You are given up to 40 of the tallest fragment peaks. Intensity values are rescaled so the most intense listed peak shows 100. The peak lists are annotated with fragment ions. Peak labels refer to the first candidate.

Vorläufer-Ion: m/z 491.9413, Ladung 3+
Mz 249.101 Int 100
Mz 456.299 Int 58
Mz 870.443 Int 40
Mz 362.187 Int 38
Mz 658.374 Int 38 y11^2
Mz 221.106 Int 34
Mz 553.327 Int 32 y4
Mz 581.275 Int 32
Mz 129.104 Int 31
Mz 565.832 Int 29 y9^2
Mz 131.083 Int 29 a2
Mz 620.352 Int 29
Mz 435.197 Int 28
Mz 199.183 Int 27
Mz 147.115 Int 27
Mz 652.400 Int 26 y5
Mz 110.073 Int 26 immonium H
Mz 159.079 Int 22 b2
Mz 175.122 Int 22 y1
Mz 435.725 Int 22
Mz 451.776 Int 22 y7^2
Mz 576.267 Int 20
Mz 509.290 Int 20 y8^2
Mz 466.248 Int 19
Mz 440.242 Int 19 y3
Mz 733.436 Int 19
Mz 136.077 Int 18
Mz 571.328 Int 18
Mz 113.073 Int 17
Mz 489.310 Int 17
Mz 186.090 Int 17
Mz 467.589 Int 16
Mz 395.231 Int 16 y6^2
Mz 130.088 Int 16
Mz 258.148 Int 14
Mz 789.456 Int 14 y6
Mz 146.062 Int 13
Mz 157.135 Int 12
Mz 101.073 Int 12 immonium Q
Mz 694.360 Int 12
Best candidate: GTGQLDLHVLHQR
Assignment confidence: 99%
Mods: none; Precursor error: +11.7 ppm; Share of listed intensity explained: 32%; Cleavages seen: 9 of 12; Residues the ladder does not order: G1-T2, G3-Q4, H11-Q12

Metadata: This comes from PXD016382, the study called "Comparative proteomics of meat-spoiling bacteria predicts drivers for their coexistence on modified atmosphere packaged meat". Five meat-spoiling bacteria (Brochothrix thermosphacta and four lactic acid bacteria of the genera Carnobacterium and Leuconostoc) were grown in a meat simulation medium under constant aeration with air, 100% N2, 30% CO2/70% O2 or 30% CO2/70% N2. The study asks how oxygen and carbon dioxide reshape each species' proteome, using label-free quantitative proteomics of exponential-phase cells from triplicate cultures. The sample: material: bacterial cells; medium: meat simulation medium; time: exponential growth phase. The peptides come from proteins digested with trypsin. The instrument in this experiment was Q Exactive HF-X; ions were fragmented by HCD.